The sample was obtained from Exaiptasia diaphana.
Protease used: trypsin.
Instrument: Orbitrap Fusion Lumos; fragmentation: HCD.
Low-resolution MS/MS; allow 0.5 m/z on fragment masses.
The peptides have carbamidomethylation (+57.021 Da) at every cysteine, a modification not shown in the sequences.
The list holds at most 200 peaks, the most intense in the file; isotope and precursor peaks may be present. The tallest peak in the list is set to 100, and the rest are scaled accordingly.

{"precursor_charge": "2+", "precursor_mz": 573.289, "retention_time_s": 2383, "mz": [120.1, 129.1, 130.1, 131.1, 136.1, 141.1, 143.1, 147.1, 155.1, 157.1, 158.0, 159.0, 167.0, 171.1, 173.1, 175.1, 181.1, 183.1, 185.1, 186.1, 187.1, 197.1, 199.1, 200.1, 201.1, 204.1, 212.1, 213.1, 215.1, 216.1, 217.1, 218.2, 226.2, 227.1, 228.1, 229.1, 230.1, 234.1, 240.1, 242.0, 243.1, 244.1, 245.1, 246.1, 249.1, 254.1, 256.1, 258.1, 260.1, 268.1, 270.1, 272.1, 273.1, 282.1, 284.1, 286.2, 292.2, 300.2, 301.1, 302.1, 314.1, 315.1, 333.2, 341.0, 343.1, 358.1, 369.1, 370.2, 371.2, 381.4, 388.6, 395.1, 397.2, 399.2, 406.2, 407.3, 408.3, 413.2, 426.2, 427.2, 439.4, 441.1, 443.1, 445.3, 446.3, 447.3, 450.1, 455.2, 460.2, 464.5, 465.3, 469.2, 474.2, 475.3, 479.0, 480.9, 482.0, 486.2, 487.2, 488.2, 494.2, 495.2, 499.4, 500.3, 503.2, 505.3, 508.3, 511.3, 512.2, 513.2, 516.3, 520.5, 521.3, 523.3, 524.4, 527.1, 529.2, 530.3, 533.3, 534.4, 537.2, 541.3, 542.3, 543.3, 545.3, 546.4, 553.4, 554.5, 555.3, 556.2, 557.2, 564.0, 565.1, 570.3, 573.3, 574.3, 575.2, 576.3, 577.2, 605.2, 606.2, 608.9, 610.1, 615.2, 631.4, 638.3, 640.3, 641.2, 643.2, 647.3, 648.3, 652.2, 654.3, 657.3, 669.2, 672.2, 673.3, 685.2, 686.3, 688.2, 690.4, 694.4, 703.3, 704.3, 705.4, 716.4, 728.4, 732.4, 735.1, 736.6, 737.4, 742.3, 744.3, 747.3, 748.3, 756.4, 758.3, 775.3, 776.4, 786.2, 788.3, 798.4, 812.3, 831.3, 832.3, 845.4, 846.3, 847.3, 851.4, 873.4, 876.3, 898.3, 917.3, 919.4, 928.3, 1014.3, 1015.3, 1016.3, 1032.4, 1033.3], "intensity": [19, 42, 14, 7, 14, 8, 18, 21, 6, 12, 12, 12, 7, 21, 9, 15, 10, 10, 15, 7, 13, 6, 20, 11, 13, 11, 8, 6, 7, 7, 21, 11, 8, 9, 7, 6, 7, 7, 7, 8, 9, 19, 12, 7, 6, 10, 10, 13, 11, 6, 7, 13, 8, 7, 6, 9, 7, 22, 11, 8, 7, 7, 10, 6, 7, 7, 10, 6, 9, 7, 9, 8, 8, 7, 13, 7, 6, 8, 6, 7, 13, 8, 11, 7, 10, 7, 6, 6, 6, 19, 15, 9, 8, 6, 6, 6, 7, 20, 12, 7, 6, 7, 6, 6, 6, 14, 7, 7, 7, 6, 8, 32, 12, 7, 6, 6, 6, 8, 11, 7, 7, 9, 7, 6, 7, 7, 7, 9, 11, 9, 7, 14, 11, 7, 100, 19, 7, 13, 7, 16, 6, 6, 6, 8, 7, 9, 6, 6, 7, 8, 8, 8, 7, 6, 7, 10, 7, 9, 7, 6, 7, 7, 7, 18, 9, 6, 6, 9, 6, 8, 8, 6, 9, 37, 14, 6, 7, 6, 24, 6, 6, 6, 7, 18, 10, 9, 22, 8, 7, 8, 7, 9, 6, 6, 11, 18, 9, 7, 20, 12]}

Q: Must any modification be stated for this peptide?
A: No, none to report.

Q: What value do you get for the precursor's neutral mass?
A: 1144.563 Da, i.e. (m/z − 1.00728) × 2.

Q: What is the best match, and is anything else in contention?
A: LGEVGDEIDAK
Confidence in the match: 0.99

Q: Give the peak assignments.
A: 129.1 is y1-H2O, 143.1 is a2, 147.1 is y1, 171.1 is b2, 272.1 is a3, 282.1 is b3-H2O, 300.2 is b3, 333.2 is y3, 371.2 is a4, 399.2 is b4, 564.0 is prec-H2O^2+, 672.2 is y6-H2O or a7, 690.4 is y6, 747.3 is y7, 748.3 is y7 isotope, 846.3 is y8, 847.3 is y8 isotope, 928.3 is b9, 1032.4 is y10, 1033.3 is y10 isotope

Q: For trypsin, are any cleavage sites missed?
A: Count: 0.

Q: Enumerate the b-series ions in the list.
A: b2, b3, b4 and b9.